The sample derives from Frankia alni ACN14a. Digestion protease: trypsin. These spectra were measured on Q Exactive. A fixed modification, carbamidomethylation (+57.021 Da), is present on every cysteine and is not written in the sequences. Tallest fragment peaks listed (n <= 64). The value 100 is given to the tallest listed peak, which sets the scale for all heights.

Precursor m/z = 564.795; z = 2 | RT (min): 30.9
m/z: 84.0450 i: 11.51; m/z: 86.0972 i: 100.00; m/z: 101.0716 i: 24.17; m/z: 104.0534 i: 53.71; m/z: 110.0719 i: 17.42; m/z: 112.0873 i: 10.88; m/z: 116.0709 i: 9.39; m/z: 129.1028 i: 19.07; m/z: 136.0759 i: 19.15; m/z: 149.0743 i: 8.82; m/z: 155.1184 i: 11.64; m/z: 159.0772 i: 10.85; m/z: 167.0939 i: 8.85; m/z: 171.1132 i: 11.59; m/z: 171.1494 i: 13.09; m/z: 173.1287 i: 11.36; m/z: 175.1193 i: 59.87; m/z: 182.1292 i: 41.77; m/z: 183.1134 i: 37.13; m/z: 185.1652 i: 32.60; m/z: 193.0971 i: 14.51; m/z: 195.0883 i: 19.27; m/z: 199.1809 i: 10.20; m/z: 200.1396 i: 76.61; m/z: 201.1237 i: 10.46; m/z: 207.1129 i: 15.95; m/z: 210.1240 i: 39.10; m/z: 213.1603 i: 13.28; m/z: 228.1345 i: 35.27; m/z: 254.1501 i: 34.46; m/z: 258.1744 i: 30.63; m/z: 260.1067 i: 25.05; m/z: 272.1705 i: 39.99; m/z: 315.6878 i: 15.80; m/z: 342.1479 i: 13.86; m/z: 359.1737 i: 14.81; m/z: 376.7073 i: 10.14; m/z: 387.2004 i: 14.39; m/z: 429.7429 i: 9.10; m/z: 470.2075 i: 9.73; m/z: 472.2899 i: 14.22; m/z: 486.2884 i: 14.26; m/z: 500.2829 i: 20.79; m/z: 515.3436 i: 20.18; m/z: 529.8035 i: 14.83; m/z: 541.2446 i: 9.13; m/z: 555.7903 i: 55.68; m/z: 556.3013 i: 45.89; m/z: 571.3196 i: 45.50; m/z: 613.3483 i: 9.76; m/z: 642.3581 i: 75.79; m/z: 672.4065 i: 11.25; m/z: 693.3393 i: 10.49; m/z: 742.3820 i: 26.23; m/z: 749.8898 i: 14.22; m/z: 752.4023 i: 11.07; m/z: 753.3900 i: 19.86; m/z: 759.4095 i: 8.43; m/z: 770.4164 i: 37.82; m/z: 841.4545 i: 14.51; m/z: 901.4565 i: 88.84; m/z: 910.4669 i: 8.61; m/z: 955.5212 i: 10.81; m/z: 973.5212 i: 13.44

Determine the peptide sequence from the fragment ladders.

From precursor m/z 564.795 and charge 2+, the neutral mass comes to 1127.575 Da.

Starting from water plus a proton (19.018), the y series reads from the C-terminus:
y1 116.0709: +97.0531 = P
y2 272.1705: +156.0996 = R
y3 387.2004: +115.0299 = D
y4 500.2829: +113.0825 = L/I
y5 571.3196: +71.0367 = A
y6 642.3581: +71.0385 = A
y7 770.4164: +128.0583 = Q
y8 901.4565: +131.0401 = M
Delta mass, final y ion to intact peptide (MH+): 227.13 = maybe A + R, or L/I + N, or Q + V; order not shown

The b ladder begins at 1.007 (a proton) and is read from the N-terminus:
b2 228.1345: +227.1272 = maybe A + R, or L/I + N, or Q + V; order not shown
b3 359.1737: +131.0392 = M

What the steps support is {227.1272}MQAALDRP; they leave the rest open. Read L as L or I.

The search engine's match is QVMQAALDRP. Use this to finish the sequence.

227.1272: QV, 227.127 by calculation
Calculated mass 1127.576 Da; observed 1127.575 Da.

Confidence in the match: 0.99
Identified fragments: 116.0709: y1, 272.1705: y2, 387.2004: y3, 500.2829: y4, 571.3196: y5, 642.3581: y6, 770.4164: y7, 901.4565: y8, 228.1345: b2, 359.1737: b3, 752.4023: y7-H2O, 753.3900: y7-NH3, 376.7073: y7-H2O++, 210.1240: b2-H2O, 342.1479: b3-NH3, 470.2075: b4-NH3, 541.2446: b5-NH3, 101.0716: a1, 200.1396: a2, 555.7903: parent-H2O++, 260.1067: MQ internal, 84.0450: immonium Q-NH3, 86.0972: immonium L/I, 104.0534: immonium M, 112.0873: immonium R-NH3